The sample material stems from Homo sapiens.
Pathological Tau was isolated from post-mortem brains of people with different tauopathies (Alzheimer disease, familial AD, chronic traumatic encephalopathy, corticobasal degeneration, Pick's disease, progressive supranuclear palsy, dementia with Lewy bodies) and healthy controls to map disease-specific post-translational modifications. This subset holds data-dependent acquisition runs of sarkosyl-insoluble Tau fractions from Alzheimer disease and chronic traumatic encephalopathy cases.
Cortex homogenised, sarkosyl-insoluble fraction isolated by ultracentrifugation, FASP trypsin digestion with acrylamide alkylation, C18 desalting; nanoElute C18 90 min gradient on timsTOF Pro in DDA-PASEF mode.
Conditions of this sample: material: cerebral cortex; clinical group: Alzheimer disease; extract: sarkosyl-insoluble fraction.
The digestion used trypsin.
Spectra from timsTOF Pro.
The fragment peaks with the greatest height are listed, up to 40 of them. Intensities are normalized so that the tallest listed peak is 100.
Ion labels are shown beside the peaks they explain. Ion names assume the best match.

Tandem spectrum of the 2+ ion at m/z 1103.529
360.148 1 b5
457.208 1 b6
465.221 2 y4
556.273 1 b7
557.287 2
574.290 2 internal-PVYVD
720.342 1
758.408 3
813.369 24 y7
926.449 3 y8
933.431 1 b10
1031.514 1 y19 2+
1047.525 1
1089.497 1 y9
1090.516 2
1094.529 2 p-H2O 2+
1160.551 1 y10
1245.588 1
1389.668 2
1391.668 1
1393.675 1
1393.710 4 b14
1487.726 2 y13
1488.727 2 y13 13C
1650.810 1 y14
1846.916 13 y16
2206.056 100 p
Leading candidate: GSSGAPVYVDLAYIPNHC[Propionamide]SGK 99%
PTMs: propionamide on C18 | Molecular formula: C97H148N26O31S | Monoisotopic mass: 2205.0525 Da | Bond coverage: 11 of 20 | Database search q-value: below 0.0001 | Species: Homo sapiens